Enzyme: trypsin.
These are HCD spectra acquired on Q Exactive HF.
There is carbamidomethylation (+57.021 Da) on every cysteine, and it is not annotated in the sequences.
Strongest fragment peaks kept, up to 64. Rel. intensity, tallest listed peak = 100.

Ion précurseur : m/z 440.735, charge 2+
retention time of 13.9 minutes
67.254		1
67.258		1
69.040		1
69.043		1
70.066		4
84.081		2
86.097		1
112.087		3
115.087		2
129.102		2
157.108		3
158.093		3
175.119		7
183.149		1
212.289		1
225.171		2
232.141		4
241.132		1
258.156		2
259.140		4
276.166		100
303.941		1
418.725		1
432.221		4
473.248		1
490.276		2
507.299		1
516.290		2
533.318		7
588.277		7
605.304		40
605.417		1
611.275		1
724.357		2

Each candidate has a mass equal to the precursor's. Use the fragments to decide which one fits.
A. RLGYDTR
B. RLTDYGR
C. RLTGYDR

It's A: RLGYDTR. b and y ions with a match: 6 for A, 4 for B and 3 for C.

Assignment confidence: 99%
Interpreted peaks:
| m/z | ion |
|---|---|
| 175.119 | y1 |
| 276.166 | y2 |
| 611.275 | y5 |
| 724.357 | y6 |
| 490.276 | b4 |
| 605.304 | b5 |
| 157.108 | y1-H2O |
| 158.093 | y1-NH3 |
| 258.156 | y2-H2O |
| 259.140 | y2-NH3 |
| 473.248 | b4-NH3 |
| 588.277 | b5-NH3 |
| 432.221 | p-NH3++ |
| 86.097 | imm L/I |
| 112.087 | imm R-NH3 |